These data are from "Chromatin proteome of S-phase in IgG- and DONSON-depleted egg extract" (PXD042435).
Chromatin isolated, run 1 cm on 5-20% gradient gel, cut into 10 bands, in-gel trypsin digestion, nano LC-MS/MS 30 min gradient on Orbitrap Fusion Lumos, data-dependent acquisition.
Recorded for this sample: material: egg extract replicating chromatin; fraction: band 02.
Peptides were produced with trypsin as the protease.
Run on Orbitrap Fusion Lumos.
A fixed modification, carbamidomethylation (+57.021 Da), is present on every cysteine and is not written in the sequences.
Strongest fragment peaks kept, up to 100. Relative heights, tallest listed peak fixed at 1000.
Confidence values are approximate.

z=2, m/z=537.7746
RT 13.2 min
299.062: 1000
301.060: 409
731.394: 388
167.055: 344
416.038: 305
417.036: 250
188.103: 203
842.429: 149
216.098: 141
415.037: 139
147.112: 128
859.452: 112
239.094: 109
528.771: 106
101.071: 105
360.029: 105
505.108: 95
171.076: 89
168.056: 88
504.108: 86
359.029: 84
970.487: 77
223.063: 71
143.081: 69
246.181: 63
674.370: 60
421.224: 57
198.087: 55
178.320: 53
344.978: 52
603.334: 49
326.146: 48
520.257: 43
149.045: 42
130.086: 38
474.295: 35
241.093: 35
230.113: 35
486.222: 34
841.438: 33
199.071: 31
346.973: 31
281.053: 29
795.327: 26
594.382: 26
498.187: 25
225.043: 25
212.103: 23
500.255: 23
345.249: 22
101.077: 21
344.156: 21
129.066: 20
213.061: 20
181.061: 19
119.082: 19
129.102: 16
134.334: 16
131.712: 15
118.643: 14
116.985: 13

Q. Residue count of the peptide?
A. The peptide is 10 residues long.

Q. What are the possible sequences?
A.
  NTQGAEEVVK [99%]

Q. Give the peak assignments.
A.
m/z 147.112: y1
m/z 246.181: y2
m/z 345.249: y3
m/z 474.295: y4
m/z 603.334: y5
m/z 674.370: y6
m/z 731.394: y7
m/z 859.452: y8
m/z 216.098: b2
m/z 344.156: b3
m/z 129.102: y1-H2O
m/z 130.086: y1-NH3
m/z 841.438: y8-H2O
m/z 842.429: y8-NH3
m/z 421.224: y8-H2O++
m/z 198.087: b2-H2O
m/z 199.071: b2-NH3
m/z 326.146: b3-H2O
m/z 188.103: a2
m/z 528.771: precursor-H2O++
m/z 101.071: imm. Q

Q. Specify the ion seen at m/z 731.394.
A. The ion y7 gives the peak at m/z 731.394; it corresponds to the last 7 residues (GAEEVVK), charge 1+.

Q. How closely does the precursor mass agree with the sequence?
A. -0.6 ppm, based on a calculated m/z of 537.7749.